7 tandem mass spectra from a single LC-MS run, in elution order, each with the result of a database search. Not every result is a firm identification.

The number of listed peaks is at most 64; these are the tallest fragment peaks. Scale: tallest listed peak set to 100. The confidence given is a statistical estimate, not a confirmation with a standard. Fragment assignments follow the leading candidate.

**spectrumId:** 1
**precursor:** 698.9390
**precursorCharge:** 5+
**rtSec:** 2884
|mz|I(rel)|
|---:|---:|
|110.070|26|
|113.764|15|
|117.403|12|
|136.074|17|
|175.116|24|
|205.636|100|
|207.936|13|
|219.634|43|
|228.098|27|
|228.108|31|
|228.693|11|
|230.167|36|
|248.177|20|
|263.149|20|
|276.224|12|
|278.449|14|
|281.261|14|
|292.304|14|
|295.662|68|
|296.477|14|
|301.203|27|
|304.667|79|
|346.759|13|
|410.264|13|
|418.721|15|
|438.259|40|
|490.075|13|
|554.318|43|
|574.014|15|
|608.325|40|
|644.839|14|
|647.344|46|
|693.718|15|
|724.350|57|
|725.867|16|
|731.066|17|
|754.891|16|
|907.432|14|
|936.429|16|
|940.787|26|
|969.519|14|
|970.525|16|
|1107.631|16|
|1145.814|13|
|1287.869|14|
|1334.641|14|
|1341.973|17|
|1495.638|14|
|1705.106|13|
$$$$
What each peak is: {"175.116": "y1 +R", "724.350": "y6", "936.429": "y8 +PD", "647.344": "y9++ +K[TMT6plex]", "301.203": "b1 +[TMT6plex]-A", "438.259": "b2 +H", "219.634": "b2++", "263.149": "b3++ +S", "608.325": "b4 +T[Dehydrated]", "304.667": "b4++", "418.721": "b6++ +VE", "725.867": "b11++", "295.662": "b4-H2O++", "410.264": "a2", "110.070": "immonium H", "136.074": "immonium Y", "230.167": "whole tag"}
Candidate sequences:
1. [TMT6plex]-AHST[Dehydrated]VETERLDQEEM[Oxidation]VDK[TMT6plex]PDIGSYER - speculative
2. [TMT6plex]-AHS[Dehydrated]TVETERLDQEEM[Oxidation]VDK[TMT6plex]PDIGSYER - speculative
Same sequence; the site is what is uncertain.

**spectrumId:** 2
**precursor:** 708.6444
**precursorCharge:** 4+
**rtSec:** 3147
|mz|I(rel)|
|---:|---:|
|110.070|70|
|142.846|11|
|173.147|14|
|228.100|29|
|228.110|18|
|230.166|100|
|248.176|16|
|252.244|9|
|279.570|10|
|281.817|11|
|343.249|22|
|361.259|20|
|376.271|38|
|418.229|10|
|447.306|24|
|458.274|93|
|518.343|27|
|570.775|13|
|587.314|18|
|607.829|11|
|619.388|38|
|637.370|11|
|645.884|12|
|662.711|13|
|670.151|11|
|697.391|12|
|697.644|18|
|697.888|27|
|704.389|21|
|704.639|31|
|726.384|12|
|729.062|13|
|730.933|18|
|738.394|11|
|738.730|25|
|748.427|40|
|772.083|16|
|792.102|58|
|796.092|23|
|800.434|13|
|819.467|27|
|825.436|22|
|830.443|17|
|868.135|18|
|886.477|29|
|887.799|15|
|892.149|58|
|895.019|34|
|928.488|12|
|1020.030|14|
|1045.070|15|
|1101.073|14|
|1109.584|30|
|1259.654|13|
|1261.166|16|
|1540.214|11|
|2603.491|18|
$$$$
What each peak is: {"376.271": "y1 +K[TMT6plex]", "447.306": "y2 +A", "518.343": "y3 +A", "619.388": "y4 +T", "748.427": "y5 +E", "819.467": "y6 +A", "645.884": "y8++ +NK[TMT6plex]", "730.933": "y10++ +GL", "895.019": "y14++", "1045.070": "y16++ +HY", "792.102": "y18+++ +ER", "830.443": "y19+++ +N[Deamidated]", "343.249": "b1 +[TMT6plex]-L", "458.274": "b2 +N[Deamidated]", "587.314": "b3 +E", "738.394": "b16+++", "772.083": "b17+++ +T", "637.370": "y8-NH3++", "726.384": "b4-NH3", "570.775": "b8-NH3++", "704.389": "precursor-NH3++++", "110.070": "immonium H", "230.166": "whole tag", "704.639": "precursor-NH3++++ isotope", "738.730": "b16+++ isotope"}
Candidate sequences:
1. [TMT6plex]-LN[Deamidated]ERHYGGLTGLNK[TMT6plex]AETAAK[TMT6plex] - firm
Chemical formula: C116[13C]12H210N31[15N]3O37
Explained intensity: 59%
Cleavages seen: 13 of 19

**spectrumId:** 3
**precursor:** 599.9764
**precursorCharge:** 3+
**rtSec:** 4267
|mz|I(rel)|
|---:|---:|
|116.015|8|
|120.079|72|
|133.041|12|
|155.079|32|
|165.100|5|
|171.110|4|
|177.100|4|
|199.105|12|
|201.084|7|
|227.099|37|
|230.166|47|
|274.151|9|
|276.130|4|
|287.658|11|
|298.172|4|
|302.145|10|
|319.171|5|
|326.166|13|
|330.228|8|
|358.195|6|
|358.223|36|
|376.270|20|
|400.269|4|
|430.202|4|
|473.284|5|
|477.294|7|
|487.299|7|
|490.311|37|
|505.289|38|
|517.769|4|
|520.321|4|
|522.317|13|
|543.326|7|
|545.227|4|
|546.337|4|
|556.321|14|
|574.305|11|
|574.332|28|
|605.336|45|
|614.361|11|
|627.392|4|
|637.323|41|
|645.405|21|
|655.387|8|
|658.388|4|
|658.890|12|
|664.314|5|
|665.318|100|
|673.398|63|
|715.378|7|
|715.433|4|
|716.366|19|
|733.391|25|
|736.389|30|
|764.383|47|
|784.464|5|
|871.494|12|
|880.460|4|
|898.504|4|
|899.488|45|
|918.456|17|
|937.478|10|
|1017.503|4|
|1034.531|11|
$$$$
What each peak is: {"376.270": "y1 +K[TMT6plex]", "490.311": "y2 +N", "605.336": "y3 +N[Deamidated]", "733.391": "y4 +Q", "880.460": "y5 +F", "937.478": "y6 +G", "1034.531": "y7 +P", "517.769": "y7++", "358.223": "b1 +[TMT6plex]-Q", "505.289": "b2 +F", "665.318": "b3 +C[Carbamidomethyl]", "764.383": "b4 +V", "918.456": "b6 +PG", "473.284": "y2-NH3", "715.378": "y4-H2O", "716.366": "y4-NH3", "1017.503": "y7-NH3", "330.228": "a1", "477.294": "a2", "637.323": "a3", "736.389": "a4", "155.079": "internal PG", "276.130": "internal FQ", "302.145": "internal PGF", "430.202": "internal PGFQ", "545.227": "internal PGFQN[Deamidated]", "120.079": "immonium F", "133.041": "immonium C(cam)", "230.166": "whole tag"}
Candidate sequences:
1. [TMT6plex]-QFC[Carbamidomethyl]VPGFQN[Deamidated]NK[TMT6plex] - firm
Chemical formula: C75[13C]8H126N18[15N]2O22S
Explained intensity: 63%
Cleavages seen: 10 of 10
From protein: Choline transporter-like protein 2 (Slc44a2, Q8BY89)
Protein positions: 137-147
Protein's organism: Mus musculus

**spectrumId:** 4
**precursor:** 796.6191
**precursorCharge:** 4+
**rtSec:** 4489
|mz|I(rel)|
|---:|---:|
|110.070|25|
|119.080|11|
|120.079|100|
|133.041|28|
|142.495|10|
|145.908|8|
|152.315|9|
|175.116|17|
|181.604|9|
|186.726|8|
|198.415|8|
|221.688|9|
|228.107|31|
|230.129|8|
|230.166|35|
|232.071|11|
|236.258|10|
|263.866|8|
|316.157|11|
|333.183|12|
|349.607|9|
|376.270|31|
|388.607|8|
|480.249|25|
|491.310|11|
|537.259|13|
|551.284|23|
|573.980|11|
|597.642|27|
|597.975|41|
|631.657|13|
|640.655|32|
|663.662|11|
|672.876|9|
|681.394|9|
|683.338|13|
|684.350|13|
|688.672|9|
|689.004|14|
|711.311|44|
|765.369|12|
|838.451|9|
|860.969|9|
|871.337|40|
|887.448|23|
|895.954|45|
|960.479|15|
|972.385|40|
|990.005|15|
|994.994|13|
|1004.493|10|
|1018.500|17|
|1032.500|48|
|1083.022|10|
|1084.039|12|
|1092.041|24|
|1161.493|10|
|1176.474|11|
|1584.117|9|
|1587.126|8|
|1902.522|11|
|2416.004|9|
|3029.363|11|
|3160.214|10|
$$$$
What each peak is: {"175.116": "y1 +R", "333.183": "y3 +SA", "480.249": "y4 +F", "551.284": "y5 +A", "711.311": "y6 +C[Carbamidomethyl]", "871.337": "y7 +C[Carbamidomethyl]", "972.385": "y8 +T", "1176.474": "y10 +GF", "681.394": "b9++", "838.451": "b12++ +ANE", "895.954": "b13++ +D", "597.642": "b13+++", "960.479": "b14++ +E", "640.655": "b14+++", "1032.500": "b16++ +SG", "688.672": "b16+++", "316.157": "y3-NH3", "672.876": "b9-NH3++", "887.448": "b13-NH3++", "994.994": "b15-H2O++", "120.079": "immonium F", "133.041": "immonium C(cam)", "230.166": "whole tag", "597.975": "b13+++ isotope", "689.004": "b16+++ isotope"}
Candidate sequences:
1. [TMT6plex]-FRPISVFREANEDESGFTC[Carbamidomethyl]C[Carbamidomethyl]AFSAR selected as M+1 - firm
Chemical formula: C135[13C]4H209N38[15N]O43S2
Explained intensity: 59%
Cleavages seen: 13 of 24
From protein: DDB1- and CUL4-associated factor 1 (Dcaf1, Q80TR8)
Protein positions: 1079-1103
Protein's organism: Mus musculus

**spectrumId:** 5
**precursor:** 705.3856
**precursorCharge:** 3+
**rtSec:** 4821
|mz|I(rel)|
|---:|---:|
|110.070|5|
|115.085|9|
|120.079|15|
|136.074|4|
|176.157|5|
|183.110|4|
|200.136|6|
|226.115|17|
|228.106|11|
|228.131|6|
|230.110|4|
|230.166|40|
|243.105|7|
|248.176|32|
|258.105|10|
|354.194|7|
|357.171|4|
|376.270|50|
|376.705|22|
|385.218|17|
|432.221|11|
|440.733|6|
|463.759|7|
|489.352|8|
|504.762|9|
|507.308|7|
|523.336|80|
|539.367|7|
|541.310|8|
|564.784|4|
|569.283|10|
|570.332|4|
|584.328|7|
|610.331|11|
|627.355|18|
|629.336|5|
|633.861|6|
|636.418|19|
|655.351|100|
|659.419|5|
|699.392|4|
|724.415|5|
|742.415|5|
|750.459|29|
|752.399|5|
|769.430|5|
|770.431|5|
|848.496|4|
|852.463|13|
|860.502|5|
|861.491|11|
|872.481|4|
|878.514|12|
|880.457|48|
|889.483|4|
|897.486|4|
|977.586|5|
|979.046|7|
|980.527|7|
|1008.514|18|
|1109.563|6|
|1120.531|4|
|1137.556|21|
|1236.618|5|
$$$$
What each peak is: none made
Candidate sequences: no reliable match

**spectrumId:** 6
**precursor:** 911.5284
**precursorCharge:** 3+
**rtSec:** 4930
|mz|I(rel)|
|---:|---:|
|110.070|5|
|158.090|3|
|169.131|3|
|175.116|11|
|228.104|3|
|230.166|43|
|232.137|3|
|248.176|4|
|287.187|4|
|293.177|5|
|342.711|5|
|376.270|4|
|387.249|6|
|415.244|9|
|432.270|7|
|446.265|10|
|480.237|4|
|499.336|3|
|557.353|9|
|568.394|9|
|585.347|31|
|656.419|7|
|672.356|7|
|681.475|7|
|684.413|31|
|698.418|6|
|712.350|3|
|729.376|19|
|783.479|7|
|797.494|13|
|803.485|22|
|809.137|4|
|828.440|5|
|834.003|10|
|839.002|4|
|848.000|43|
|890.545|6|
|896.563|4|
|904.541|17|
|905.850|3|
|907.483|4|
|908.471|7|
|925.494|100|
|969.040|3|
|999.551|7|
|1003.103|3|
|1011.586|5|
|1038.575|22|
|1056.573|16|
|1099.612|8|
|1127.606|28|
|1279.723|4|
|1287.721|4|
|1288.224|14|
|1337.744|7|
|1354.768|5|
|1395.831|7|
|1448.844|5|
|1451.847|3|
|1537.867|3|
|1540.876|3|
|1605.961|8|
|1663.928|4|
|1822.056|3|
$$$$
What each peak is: {"175.116": "y1 +R", "232.137": "y2 +G", "446.265": "y4 +TL", "672.356": "y6 +PE", "729.376": "y7 +G", "828.440": "y8 +V", "925.494": "y9 +P", "1038.575": "y10 +I", "1395.831": "y11 +K[TMT6plex]", "698.418": "y11++", "1605.961": "y13 +PI", "803.485": "y13++", "839.002": "y14++ +A", "287.187": "b1 +[TMT6plex]-G", "415.244": "b2 +Q", "585.347": "b3 +K[Acetyl]", "293.177": "b3++", "684.413": "b4 +V", "342.711": "b4++", "797.494": "b5 +L", "999.551": "b7 +DS", "1056.573": "b8 +G", "1127.606": "b9 +A", "1337.744": "b11 +PI", "848.000": "b12++ +K[TMT6plex]", "904.541": "b13++ +I", "1279.723": "b21++", "158.090": "y1-NH3", "712.350": "y7-NH3", "907.483": "y9-H2O", "908.471": "y9-NH3", "387.249": "a2", "557.353": "a3", "656.419": "a4", "1099.612": "a9", "905.850": "precursor-NH3+++", "480.237": "internal PVGPE", "568.394": "internal PIK[TMT6plex]", "681.475": "internal PIK[TMT6plex]I", "230.166": "whole tag"}
Candidate sequences:
1. [TMT6plex]-GQK[Acetyl]VLDSGAPIK[TMT6plex]IPVGPETLGR - good
Chemical formula: C117[13C]8H212N30[15N]2O35
Explained intensity: 83%
Cleavages seen: 17 of 21
From protein: ATP synthase F(1) complex catalytic subunit beta, mitochondrial (Atp5f1b, P56480)
Protein positions: 122-143
Protein's organism: Mus musculus

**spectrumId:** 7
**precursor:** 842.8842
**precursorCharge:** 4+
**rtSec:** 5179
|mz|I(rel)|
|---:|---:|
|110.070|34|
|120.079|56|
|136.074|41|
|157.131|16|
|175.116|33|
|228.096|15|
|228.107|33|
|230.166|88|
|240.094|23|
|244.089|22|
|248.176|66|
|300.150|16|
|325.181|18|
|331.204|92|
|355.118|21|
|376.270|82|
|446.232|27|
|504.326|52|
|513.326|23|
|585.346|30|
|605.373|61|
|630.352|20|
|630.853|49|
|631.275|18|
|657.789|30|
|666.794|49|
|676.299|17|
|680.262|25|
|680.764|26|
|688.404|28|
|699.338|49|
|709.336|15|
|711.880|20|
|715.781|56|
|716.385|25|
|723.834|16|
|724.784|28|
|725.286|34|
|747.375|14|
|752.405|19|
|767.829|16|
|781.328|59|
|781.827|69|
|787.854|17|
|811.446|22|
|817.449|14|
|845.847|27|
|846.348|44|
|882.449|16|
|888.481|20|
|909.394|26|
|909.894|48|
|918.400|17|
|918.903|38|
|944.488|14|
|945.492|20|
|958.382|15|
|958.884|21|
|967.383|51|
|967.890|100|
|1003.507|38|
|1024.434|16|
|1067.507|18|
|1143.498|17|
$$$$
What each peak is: {"376.270": "y1 +K[TMT6plex]", "504.326": "y2 +Q", "605.373": "y3 +T", "752.405": "y4 +M[Oxidation]", "1067.507": "y7 +DAE", "724.784": "b12++", "781.328": "b13++ +I", "845.847": "b14++ +E", "967.383": "b16++ +QD", "688.404": "y4-CH4SO", "817.449": "y5-CH4SO", "888.481": "y6-CH4SO", "1003.507": "y7-CH4SO", "699.338": "b5-H3PO4", "680.262": "b11-H2O++", "715.781": "b12-H2O++", "918.400": "b16-H3PO4++", "958.382": "b16-H2O++", "958.884": "b16-NH3++", "300.150": "internal DLA", "110.070": "immonium H", "230.166": "whole tag", "680.764": "b11-H2O++ isotope", "725.286": "b12++ isotope", "781.827": "b13++ isotope", "846.348": "b14++ isotope", "918.903": "b16-H3PO4++ isotope", "967.890": "b16++ isotope"}
Candidate sequences:
1. [TMT6plex]-SEPSS[Phospho]PDHGSSAIEQDLAALDAEM[Oxidation]TQK[TMT6plex] - tentative
2. [TMT6plex]-SEPS[Phospho]SPDHGSSAIEQDLAALDAEM[Oxidation]TQK[TMT6plex] - speculative
Same sequence; the site is what is uncertain.

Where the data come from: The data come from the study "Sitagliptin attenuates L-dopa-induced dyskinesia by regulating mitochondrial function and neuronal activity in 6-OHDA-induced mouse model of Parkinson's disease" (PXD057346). The origin of the sample is Mus musculus. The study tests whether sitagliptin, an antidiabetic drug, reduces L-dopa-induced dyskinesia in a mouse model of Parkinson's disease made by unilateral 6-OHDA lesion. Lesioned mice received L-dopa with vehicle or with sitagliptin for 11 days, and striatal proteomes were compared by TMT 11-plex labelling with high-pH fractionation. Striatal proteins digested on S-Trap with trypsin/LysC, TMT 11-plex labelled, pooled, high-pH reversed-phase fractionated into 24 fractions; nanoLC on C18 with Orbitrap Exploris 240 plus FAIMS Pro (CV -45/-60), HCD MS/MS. Sample details: run type: fraction series; material: striatum; mixed conditions: vehicle + L-dopa and sitagliptin + L-dopa; fraction: fraction 11. Enzymatic digestion was performed using trypsin. Mass spectrometer Orbitrap Exploris 240, fragmentation HCD.